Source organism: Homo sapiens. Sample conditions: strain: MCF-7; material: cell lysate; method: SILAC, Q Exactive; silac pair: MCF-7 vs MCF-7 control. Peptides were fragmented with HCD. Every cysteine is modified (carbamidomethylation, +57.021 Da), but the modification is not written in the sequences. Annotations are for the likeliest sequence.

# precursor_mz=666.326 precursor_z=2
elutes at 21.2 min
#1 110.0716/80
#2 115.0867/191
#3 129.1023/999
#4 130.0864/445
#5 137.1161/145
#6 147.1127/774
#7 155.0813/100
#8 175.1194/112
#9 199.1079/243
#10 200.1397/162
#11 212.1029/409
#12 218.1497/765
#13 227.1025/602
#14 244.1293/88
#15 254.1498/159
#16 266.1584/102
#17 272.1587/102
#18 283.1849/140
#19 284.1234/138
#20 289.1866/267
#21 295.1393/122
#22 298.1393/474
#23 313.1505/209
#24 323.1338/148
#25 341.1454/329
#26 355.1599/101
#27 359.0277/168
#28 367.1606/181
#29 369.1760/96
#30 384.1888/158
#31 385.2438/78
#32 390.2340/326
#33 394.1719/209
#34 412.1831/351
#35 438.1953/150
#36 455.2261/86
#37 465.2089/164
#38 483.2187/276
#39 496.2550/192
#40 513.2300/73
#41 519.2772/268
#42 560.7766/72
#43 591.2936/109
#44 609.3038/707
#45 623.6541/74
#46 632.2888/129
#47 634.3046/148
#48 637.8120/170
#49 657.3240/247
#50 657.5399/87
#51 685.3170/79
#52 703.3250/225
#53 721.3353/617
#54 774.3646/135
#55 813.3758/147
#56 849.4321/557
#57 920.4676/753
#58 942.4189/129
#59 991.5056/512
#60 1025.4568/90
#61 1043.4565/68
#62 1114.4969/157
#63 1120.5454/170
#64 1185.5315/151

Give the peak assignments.
129.1023 y1-H2O
130.0864 y1-NH3
147.1127 y1
155.0813 int. GP
199.1079 int. PE-CO
200.1397 y2-H2O
212.1029 b3
218.1497 y2
227.1025 int. PE
244.1293 int. TAA
272.1587 y3-NH3
284.1234 int. GPE
289.1866 y3
298.1393 int. PEA
313.1505 a4
323.1338 b4-H2O
341.1454 b4
355.1599 int. GPEA
369.1760 int. PEAA
384.1888 a5
390.2340 y4
394.1719 b5-H2O
412.1831 b5
455.2261 a6
465.2089 b6-H2O
483.2187 b6
496.2550 y10++
513.2300 b11-H2O++
519.2772 y5
560.7766 y11++
609.3038 y12++
634.3046 y6
637.8120 y13++
657.3240 precursor-H2O++
703.3250 y7-H2O
721.3353 y7
813.3758 b9
849.4321 y8
920.4676 y9
942.4189 b10
991.5056 y10
1025.4568 b11-H2O
1043.4565 b11
1114.4969 b12
1120.5454 y11
1185.5315 b13

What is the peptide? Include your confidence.
GGPEAAKSDETAAK (confidence 99%)

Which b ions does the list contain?
b3, b4, b5, b6, b9, b10, b11, b12 and b13.

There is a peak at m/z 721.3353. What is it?
What appears at m/z 721.3353 is y7, namely the last 7 residues (SDETAAK), charge 1+.

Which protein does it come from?
Heat shock protein beta-1 (HSPB1, P04792), residues 192 to 205.